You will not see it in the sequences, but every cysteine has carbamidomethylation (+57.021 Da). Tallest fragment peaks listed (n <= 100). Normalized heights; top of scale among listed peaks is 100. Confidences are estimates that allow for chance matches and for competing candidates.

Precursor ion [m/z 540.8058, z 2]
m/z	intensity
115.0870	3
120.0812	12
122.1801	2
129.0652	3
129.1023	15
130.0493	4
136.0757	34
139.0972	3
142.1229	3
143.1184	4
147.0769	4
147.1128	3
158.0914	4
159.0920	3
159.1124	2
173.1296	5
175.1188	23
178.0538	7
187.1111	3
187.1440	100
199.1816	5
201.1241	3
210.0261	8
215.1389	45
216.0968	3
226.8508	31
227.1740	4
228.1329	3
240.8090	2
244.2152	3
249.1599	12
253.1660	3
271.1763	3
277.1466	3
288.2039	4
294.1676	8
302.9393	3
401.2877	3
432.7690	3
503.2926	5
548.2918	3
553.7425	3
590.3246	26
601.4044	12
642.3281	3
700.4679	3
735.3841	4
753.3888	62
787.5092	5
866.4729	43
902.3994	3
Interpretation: TLIYATN[Deamidated]KR - more likely than not, 70%
Neutral mass: 1079.597 Da
Peaks accounted for: 136.0757 -> immonium Y; 158.0914 -> y1-NH3; 175.1188 -> y1; 187.1440 -> a2; 199.1816 -> int(LI-CO); 215.1389 -> b2; 227.1740 -> int(LI); 590.3246 -> y5; 735.3841 -> y6-H2O; 753.3888 -> y6; 866.4729 -> y7

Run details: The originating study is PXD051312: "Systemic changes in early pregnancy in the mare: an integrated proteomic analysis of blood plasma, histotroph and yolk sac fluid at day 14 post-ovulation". organism=Equus caballus. Plasma lysed in Na2CO3 with inhibitors, sonicated, urea/thiourea denatured, reduced (DTT), alkylated (iodoacetamide), Lys-C/trypsin digested, lipids precipitated with formic acid, desalted; processed in batches of 12; LC-MS/MS on Orbitrap (Exactive Plus / Exploris 480). Sample conditions: health: non-pregnant; time: day 14 post-ovulation. Proteins were digested with trypsin. Fragmentation mode: HCD.